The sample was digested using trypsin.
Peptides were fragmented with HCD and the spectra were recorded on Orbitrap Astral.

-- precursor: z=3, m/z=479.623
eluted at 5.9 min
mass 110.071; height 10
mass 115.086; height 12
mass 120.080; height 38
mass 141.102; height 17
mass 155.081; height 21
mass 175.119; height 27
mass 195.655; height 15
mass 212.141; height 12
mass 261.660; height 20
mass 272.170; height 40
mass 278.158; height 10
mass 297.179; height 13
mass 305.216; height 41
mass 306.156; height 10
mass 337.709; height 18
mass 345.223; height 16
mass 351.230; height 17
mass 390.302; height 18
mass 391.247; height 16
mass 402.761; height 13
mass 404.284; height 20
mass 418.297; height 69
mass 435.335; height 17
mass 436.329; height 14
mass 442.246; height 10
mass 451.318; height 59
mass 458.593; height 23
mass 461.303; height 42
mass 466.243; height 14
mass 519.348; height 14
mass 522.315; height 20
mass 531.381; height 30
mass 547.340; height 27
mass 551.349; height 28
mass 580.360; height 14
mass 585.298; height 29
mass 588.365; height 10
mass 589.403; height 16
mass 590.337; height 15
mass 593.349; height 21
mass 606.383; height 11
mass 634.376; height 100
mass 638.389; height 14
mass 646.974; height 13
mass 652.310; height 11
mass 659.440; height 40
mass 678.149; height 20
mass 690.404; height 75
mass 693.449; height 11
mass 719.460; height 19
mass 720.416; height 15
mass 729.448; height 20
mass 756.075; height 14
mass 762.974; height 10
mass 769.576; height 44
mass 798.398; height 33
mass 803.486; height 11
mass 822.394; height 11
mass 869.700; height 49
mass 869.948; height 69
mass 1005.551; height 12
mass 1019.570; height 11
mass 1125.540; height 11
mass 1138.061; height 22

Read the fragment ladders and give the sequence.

Precursor at m/z 479.623 and 3+, hence neutral mass 1435.847 Da.

y fragments, read from the C-terminus, starting with one water and one proton (19.018):
y1 175.119: +156.101 = R
y2 272.170: +97.051 = P
y4 522.315: +250.145 = a gap that fits H + L/I (order open)
y5 593.349: +71.034 = A
y6 690.404: +97.055 = P
y7 803.486: +113.082 = L/I
y9 1019.570: +216.084 = a gap that fits D + T, or E + S (order open)
Between the last y ion and the whole peptide (MH+): 417.28 = L/I with the terminal +304.21

b series, read from the N-terminus, starting from a proton (1.007):
b1 418.297: +417.290 = L/I with the terminal +304.21
b2 547.340: +129.043 = E
b3 634.376: +87.036 = S

Sequence with mass gaps: [TMTpro]-LESLPA[250.145 Da]PR. L = Leu or Ile.

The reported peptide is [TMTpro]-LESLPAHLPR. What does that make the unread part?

The gap of 250.145 is HL, calculated 250.143.
The peptide's calculated mass is 1435.847 Da.

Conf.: 99%
Interpreted peaks: 175.119: y1, 272.170: y2, 522.315: y4, 261.660: y4²⁺, 593.349: y5, 297.179: y5²⁺, 690.404: y6, 803.486: y7, 1019.570: y9, 418.297: b1, 547.340: b2, 634.376: b3, 729.448: b4-H2O, 390.302: a1, 519.348: a2, 606.383: a3, 306.156: internal-PAH, 110.071: immonium H